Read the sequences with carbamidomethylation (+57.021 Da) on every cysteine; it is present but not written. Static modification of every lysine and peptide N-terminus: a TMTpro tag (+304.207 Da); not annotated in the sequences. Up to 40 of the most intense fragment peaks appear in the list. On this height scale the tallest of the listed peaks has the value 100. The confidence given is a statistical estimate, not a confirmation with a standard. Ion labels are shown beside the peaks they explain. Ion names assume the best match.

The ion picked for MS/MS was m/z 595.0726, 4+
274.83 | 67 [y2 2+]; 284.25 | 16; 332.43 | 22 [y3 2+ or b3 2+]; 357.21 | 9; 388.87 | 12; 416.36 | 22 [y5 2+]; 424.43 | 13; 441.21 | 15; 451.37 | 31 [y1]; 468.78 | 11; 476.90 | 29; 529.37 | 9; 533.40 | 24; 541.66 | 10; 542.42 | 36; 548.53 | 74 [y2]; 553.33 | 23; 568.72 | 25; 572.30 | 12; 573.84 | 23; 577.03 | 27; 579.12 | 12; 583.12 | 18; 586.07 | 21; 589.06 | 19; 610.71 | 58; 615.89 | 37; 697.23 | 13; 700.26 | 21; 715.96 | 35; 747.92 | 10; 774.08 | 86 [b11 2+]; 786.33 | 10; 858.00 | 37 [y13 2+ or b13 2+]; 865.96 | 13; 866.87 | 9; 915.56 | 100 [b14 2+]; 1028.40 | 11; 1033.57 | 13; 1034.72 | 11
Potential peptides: {"TQELAFATHQDPADPK": "90%"}
Modifications: only the fixed ones
Chemical formula: C93[13C]14H167N23[15N]4O33
Mass error: +1.8 ppm
Intensity explained: 42%
Cleavages seen: 3 of 15
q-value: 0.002
Neutral mass: 2376.261 Da

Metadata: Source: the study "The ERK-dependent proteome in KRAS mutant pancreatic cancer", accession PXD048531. The sample derives from Homo sapiens. Conditions of this sample: material: cultured cells; health: pancreatic ductal adenocarcinoma (KRAS mutant); extract: total peptides (global proteome); multiplexed conditions: SCH772984 1 uM vs vehicle (DMSO), 1 h and 24 h; fraction: 16. Digestion of the proteins employed trypsin. Note that the data were acquired on Orbitrap Fusion Lumos with CID fragmentation. Fragment tolerance: 0.5 m/z.